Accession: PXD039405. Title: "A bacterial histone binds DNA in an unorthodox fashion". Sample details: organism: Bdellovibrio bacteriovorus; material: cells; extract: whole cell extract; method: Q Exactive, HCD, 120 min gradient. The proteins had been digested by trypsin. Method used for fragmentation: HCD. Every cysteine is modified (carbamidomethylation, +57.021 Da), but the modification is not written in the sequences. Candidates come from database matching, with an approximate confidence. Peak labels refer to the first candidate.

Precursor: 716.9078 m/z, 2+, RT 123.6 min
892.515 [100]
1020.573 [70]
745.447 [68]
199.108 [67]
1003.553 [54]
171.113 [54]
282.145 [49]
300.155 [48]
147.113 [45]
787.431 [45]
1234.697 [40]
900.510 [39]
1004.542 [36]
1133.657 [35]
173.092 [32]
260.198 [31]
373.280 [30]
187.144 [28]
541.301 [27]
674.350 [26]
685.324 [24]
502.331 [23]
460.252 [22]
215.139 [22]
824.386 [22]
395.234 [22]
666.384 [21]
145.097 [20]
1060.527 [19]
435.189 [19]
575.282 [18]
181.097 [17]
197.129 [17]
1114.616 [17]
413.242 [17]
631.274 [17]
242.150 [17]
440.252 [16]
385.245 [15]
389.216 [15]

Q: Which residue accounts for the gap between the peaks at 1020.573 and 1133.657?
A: Peak-to-peak difference 113.084; matches leucine or isoleucine (L/I), residue mass 113.084.

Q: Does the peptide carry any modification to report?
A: No.

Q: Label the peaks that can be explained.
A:
y1 147.113
y2 260.198
y3 373.280
y4 502.331
y7 745.447
y8 892.515
y9 1020.573
y10 1133.657
y11 1234.697
y12++ 666.384
b2 199.108
b3 300.155
b4 413.242
b5 541.301
b10 1060.527
y9-NH3 1003.553
b2-H2O 181.097
b3-H2O 282.145
b4-H2O 395.234
a2 171.113
a4 385.245
TL-CO internal 187.144
TL-H2O internal 197.129
TL internal 215.139
LQ internal 242.150
LQF internal 389.216
PTLQ internal 440.252

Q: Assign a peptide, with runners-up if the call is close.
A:
#1 TPTLQFGSVELLK: almost certain

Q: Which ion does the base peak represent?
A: At m/z 892.515 the ion is y8, which denotes the last 8 residues (FGSVELLK), charge 1+.